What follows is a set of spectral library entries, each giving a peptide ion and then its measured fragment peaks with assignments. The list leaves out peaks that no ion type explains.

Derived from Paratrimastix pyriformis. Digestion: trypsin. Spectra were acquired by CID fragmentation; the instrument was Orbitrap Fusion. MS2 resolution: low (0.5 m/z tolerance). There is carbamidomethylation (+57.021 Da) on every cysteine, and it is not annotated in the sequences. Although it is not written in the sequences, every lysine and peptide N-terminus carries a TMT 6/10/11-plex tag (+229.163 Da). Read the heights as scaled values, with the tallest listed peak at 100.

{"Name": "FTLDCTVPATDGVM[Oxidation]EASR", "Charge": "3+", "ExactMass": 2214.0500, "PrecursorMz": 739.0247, "peak_list": [[262.12, 3, "y(2)"], [462.24, 2, "y(4)"], [533.77, 14, "b(7)^2"], [566.27, 10, "y(11)-H2O^2"], [575.33, 100, "y(11)^2"], [609.21, 4, "y(5)"], [668.27, 2, "b(10)^2"], [706.55, 5, "b(4)"], [765.30, 5, "y(7)"], [766.38, 1, "y(7) isotope"], [866.36, 2, "b(5)"], [880.33, 5, "y(8)"], [949.63, 16, "b(6)-H2O"], [967.70, 10, "b(6)"], [977.58, 7, "b(16)^2"], [981.57, 4, "y(9)"], [1021.15, 4, "b(17)^2"], [1066.81, 62, "b(7)"], [1131.58, 6, "y(11)-H2O"], [1149.58, 51, "y(11)"], [1150.70, 12, "y(11) isotope"]]}
Estimated confidence: confident

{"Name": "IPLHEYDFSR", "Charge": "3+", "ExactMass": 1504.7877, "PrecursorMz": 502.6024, "peak_list": [[175.12, 2, "y(1)"], [262.20, 2, "y(2)"], [343.29, 10, "b(1)"], [345.73, 52, "b(4)^2"], [409.18, 26, "y(3)"], [410.34, 72, "b(5)^2"], [440.30, 2, "b(2)"], [477.31, 43, "y(7)^2"], [491.71, 12, "b(6)^2"], [496.67, 33, "parent-H2O^3"], [524.15, 16, "y(4)"], [549.39, 31, "b(7)^2"], [553.36, 100, "b(3)"], [554.46, 9, "b(3) isotope"], [582.34, 5, "y(9)^2"], [687.31, 52, "y(5)"], [688.35, 8, "y(5) isotope"], [690.32, 6, "b(4)"], [953.28, 3, "y(7)"]]}
Estimated confidence: confident

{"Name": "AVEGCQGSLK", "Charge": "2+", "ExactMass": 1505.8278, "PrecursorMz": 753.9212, "peak_list": [[273.21, 13, "a(1)"], [301.19, 37, "b(1)"], [372.24, 11, "a(2)"], [376.33, 44, "y(1)"], [400.22, 39, "b(2)"], [401.09, 2, "b(2) isotope"], [489.30, 18, "y(2)"], [501.24, 14, "a(3)"], [529.26, 68, "b(3)"], [576.32, 13, "y(3)"], [577.37, 1, "y(3) isotope"], [586.21, 16, "b(4)"], [633.37, 42, "y(4)"], [718.32, 14, "a(5)"], [743.43, 4, "y(5)-H2O"], [745.25, 51, "parent-H2O^2"], [761.35, 7, "y(5)"], [846.34, 7, "a(6)"], [874.35, 24, "b(6)"], [904.35, 2, "y(6)-NH3"], [921.43, 16, "y(6)"], [931.37, 11, "b(7)"], [932.39, 1, "b(7) isotope"], [978.60, 100, "y(7)"], [1000.55, 5, "b(8)-H2O"], [1018.55, 26, "b(8)"], [1089.49, 9, "y(8)-H2O"], [1103.48, 7, "a(9)"], [1107.60, 62, "y(8)"], [1113.53, 10, "b(9)-H2O"], [1131.67, 26, "b(9)"], [1206.60, 43, "y(9)"], [1207.49, 5, "y(9) isotope"]]}
Estimated confidence: confident

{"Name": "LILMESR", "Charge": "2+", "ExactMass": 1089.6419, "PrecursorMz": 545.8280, "peak_list": [[158.06, 2, "y(1)-NH3"], [175.08, 4, "y(1)"], [245.11, 6, "y(2)-NH3"], [262.20, 67, "y(2)"], [315.25, 4, "a(1)"], [343.28, 12, "b(1)"], [428.29, 1, "a(2)"], [456.29, 12, "b(2)"], [522.05, 4, "y(4)"], [536.82, 14, "parent-H2O^2"], [569.36, 14, "b(3)"], [635.20, 7, "y(5)"], [700.50, 17, "b(4)"], [748.35, 15, "y(6)"], [801.52, 7, "a(5)"], [829.57, 100, "b(5)"], [916.37, 6, "b(6)"], [917.20, 2, "b(6) isotope"]]}
Estimated confidence: confident